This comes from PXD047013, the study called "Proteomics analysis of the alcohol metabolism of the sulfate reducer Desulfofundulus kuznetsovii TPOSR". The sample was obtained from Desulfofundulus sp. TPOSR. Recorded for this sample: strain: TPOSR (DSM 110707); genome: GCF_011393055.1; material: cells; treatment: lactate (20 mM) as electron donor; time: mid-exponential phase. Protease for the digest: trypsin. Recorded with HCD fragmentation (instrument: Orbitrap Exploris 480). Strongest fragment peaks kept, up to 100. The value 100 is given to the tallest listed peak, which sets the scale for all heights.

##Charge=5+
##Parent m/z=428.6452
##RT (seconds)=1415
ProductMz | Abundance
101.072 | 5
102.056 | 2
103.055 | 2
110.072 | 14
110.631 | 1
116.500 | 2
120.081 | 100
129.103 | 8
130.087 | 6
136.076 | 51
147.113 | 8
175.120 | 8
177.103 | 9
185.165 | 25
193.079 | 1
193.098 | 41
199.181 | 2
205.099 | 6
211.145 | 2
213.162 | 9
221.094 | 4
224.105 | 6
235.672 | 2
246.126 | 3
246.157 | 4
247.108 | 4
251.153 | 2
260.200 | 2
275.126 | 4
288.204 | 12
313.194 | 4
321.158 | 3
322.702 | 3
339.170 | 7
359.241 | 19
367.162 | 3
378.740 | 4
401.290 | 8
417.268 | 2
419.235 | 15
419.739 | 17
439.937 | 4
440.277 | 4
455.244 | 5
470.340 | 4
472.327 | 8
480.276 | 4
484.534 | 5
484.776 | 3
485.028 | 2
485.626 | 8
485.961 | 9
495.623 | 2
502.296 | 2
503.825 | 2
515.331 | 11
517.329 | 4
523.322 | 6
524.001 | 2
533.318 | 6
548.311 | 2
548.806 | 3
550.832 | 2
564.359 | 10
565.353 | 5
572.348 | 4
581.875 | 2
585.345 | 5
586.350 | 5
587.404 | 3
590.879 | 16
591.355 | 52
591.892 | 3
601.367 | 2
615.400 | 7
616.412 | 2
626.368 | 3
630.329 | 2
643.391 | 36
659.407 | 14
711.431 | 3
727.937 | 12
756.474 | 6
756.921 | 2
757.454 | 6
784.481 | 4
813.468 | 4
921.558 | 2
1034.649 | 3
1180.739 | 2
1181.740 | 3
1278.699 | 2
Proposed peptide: FGYGFIHHPDRLTKPLIK
Confidence: 0.99
Mods: none | Elemental formula: C103H155N27O23 | Error: +5.0 ppm | Intensity explained: 54% | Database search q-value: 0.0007
Labelled peaks:
  120.081 imm F
  591.355 y_15+++
  136.076 imm Y
  193.098 int(GY-CO)
  590.879 y_10++
  659.407 y_11++
  110.072 imm H
  727.937 y_12++
  177.103 a_2+
  485.961 y_12+++ isotope
  129.103 y_1-H2O+
  147.113 y_1+
  485.626 y_12+++
  205.099 b_2+
  130.087 y_1-NH3+
  523.322 y_13+++
  455.244 int(GFIH)
  784.481 y_13++
  221.094 int(GY)
  275.126 int(HH)
  572.348 y_14+++
  439.937 y_11+++
  470.340 y_4+
  1181.740 y_10+ isotope
  1180.739 y_10+
  251.153 int(IH)
  581.875 y_10-H2O++
  211.145 int(PL)
  235.672 y_4++
  260.200 y_2+